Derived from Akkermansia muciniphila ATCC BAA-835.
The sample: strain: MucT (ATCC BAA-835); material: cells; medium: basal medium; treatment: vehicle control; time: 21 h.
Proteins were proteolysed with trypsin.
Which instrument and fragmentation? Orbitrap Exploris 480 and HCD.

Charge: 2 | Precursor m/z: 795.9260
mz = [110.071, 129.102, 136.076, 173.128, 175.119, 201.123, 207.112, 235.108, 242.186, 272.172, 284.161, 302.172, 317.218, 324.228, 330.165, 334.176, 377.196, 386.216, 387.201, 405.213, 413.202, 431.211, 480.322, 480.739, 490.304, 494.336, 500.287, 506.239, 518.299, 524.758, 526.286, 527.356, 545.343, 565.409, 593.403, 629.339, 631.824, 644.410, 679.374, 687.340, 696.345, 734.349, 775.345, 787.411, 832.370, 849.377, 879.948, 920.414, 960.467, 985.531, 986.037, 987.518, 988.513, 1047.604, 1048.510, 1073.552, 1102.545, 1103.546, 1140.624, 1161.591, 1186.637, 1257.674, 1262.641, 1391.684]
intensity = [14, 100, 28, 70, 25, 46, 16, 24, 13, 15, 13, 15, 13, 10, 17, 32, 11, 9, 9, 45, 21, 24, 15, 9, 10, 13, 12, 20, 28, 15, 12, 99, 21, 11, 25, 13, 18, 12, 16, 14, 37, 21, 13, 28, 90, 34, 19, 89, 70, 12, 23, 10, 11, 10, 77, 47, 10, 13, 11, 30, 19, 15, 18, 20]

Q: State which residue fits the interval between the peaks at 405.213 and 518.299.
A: The spacing comes out at 113.086. That corresponds to leucine or isoleucine (L/I), residue mass 113.084.

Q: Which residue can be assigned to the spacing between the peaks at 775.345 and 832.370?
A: Delta = 57.025; match: glycine (G) (residue mass 57.021).

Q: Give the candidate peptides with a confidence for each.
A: SFVALLKGGSMNPNR (confident, 98%)

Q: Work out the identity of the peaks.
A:
175.119  y1
207.112  a2
235.108  b2
334.176  b3
386.216  y3
387.201  b4-H2O
405.213  b4
480.739  y9++
490.304  a5
500.287  b5-H2O
518.299  b5
629.339  y12++
775.345  y7
787.411  precursor-NH3++
832.370  y8
960.467  y9
1073.552  y10
1186.637  y11
1257.674  y12

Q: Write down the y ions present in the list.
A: y1, y3, y7, y8, y9, y10, y11 and y12.